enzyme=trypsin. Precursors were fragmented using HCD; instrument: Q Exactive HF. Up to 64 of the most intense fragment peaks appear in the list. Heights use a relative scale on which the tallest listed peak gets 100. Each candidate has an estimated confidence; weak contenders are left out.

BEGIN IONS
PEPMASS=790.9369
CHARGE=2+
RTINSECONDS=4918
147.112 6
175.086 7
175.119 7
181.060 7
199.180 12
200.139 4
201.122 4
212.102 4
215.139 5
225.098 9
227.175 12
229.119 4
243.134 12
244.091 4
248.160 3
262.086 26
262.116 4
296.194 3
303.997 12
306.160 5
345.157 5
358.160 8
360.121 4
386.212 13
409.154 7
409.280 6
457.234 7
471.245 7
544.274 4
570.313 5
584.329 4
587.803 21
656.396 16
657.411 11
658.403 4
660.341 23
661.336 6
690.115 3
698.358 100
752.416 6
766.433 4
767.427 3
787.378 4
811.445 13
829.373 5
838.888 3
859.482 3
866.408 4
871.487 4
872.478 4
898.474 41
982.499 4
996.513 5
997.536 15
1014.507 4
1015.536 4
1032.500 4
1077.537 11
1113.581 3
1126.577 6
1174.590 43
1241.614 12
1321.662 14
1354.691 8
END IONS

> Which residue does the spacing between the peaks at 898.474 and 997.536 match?
Gap of 99.062 observed, consistent with residue mass 99.068 for valine (V).

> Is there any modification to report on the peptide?
No, none.

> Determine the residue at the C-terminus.
That is arginine (R).

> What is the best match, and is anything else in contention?
LILDEVSLPGSAPGGR
Probability: 99%

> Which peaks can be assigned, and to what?
175.119: y1 +R | 386.212: y4 +PGG | 544.274: y6 +SA | 698.358: y8 +PG | 811.445: y9 +L | 898.474: y10 +S | 997.536: y11 +V | 1126.577: y12 +E | 1241.614: y13 +D | 1354.691: y14 +L | 227.175: b2 +LI | 584.329: b5 +LDE | 752.416: b7-H2O | 199.180: a2 | 201.122: internal SL | 212.102: internal PGG | 229.119: internal LD | 358.160: internal LDE | 471.245: internal ILDE
Probable co-eluting peptide: NM(ox)FPPNLVEAC(cam)FK [z=2] - 147.112: y1 | 262.086: b2 | 409.154: b3 | 1077.537: y9 | 1174.590: y10 | 1321.662: y11